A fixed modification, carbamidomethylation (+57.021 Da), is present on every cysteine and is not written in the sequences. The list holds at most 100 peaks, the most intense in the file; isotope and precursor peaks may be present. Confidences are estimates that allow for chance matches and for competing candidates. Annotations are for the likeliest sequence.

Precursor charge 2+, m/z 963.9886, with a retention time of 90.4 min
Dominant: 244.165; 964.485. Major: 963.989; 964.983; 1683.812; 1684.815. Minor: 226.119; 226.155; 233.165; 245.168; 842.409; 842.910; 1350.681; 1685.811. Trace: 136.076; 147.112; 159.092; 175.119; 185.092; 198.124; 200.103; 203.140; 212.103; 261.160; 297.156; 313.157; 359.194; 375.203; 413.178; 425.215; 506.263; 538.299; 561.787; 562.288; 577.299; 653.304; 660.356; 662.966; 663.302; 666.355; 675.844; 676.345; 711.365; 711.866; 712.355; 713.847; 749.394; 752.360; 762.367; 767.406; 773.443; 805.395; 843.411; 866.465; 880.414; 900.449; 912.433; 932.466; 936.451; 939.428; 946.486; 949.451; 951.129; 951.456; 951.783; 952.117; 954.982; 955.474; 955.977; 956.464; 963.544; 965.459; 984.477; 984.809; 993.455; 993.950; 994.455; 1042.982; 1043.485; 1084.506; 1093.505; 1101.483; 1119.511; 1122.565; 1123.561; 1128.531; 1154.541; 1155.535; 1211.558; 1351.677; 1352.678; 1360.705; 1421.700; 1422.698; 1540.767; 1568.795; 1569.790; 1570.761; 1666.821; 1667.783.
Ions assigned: 147.11 [y1]; 244.17 [y2]; 359.19 [y3]; 506.26 [y4]; 577.30 [y5]; 1154.54 [y10]; 313.16 [b2]; 660.36 [b5]; 773.44 [b6]; 1122.57 [b9]; 561.79 [b9++]; 1350.68 [b11]; 675.84 [b11++]; 1421.70 [b12]; 711.37 [b12++]; 1568.80 [b13]; 1683.81 [b14]; 842.41 [b14++]; 226.16 [y2-H2O]; 954.98 [prec-H2O++]; 963.99 [prec++]; 245.17 [y2 iso1]; 562.29 [b9++ iso1]; 676.35 [b11++ iso1]; 711.87 [b12++ iso1]; 842.91 [b14++ iso1]; 843.41 [b14++ iso2]; 964.49 [prec++ iso1]; 964.98 [prec++ iso2]; 1123.56 [b9 iso1]; 1155.54 [y10 iso1]; 1351.68 [b11 iso1]; 1352.68 [b11 iso2]; 1422.70 [b12 iso1]; 1569.79 [b13 iso1]; 1684.82 [b14 iso1]; 1685.81 [b14 iso2]
Possible sequences:
1) (fo)-QRPIHLSFDIDAFDPK - fairly high, 90%
Elemental formula: C88H131N23O26; Theoretical neutral mass: 1925.9636 Da; Precursor error: -0.5 ppm; Matched intensity: 70%; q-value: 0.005; From protein: Arginase-2, mitochondrial (Arg2, O08691); Residues: 243-258; Observed mass: 1925.963 Da; Order taken from the database: Q1-R2, P3-H5, S7-D9, I10-D11

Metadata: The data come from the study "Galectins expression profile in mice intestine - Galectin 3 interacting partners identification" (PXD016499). The sample analysed here came from Mus musculus. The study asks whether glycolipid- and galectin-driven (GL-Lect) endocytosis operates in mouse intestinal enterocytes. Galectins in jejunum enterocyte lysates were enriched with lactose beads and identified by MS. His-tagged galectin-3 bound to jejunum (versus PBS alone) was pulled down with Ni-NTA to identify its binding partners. The sample: strain: C57BL/6; material: jejunum enterocytes. Digested with trypsin. Fragmentation was done with HCD.